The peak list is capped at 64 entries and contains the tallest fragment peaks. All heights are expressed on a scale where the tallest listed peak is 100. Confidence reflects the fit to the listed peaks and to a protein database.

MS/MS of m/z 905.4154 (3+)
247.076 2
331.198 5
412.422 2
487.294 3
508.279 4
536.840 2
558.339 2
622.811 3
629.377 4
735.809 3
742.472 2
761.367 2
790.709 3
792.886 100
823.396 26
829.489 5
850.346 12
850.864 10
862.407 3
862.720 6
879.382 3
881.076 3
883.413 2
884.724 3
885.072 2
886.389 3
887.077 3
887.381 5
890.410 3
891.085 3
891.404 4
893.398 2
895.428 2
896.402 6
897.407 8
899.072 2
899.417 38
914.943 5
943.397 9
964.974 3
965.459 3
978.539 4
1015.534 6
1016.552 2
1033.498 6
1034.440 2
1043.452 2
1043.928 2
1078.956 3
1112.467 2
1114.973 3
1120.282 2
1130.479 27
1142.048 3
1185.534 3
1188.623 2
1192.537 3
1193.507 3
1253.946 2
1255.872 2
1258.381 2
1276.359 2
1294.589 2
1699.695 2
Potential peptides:
- MDVSSEHTKDPGGEGGDGESLAARPSK (probable)
Modified residues: none | Elemental formula: C109H176N34O45S | Backbone bonds with an ion: 11 of 26 | Measured neutral mass: 2713.224 Da | Residues whose order the peaks leave open: M1-D2, V3-E6, T8-D10, P11-E14, G15-D17, G18-E19, S20-L21, P25-K27
Peaks accounted for:
247.076 2 b2
331.198 5 y3
412.422 2 unknown
487.294 3 y4
508.279 4 y10 2+
536.840 2 unknown
558.339 2 y5
622.811 3 y13 2+
629.377 4 y6
735.809 3 b14 2+
742.472 2 unknown
761.367 2 unknown
790.709 3 unknown
792.886 100 y17 2+
823.396 26 y25 3+
829.489 5 y8
850.346 12 b17 2+
850.864 10 unknown
862.407 3 unknown
862.720 6 unknown
879.382 3 unknown
881.076 3 unknown
883.413 2 unknown
884.724 3 unknown
885.072 2 unknown
886.389 3 unknown
887.077 3 unknown
887.381 5 unknown
890.410 3 unknown
891.085 3 unknown
891.404 4 unknown
893.398 2 unknown
895.428 2 unknown
896.402 6 unknown
897.407 8 unknown
899.072 2 unknown
899.417 38 precursor-H2O 3+
914.943 5 unknown
943.397 9 b19 2+
964.974 3 y20 2+
965.459 3 unknown
978.539 4 unknown
1015.534 6 y10
1016.552 2 unknown
1033.498 6 y21 2+
1034.440 2 b21-H2O 2+
1043.452 2 b21 2+
1043.928 2 unknown
1078.956 3 b22 2+
1112.467 2 b10-H2O
1114.973 3 unknown
1120.282 2 unknown
1130.479 27 b10
1142.048 3 unknown
1185.534 3 unknown
1188.623 2 unknown
1192.537 3 b24 2+
1193.507 3 unknown
1253.946 2 unknown
1255.872 2 unknown
1258.381 2 unknown
1276.359 2 unknown
1294.589 2 unknown
1699.695 2 b17

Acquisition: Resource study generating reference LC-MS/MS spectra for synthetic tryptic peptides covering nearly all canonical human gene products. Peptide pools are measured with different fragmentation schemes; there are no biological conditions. Experimental condition: run type: standard. How were the ions fragmented? By HCD. Source: synthetic peptides.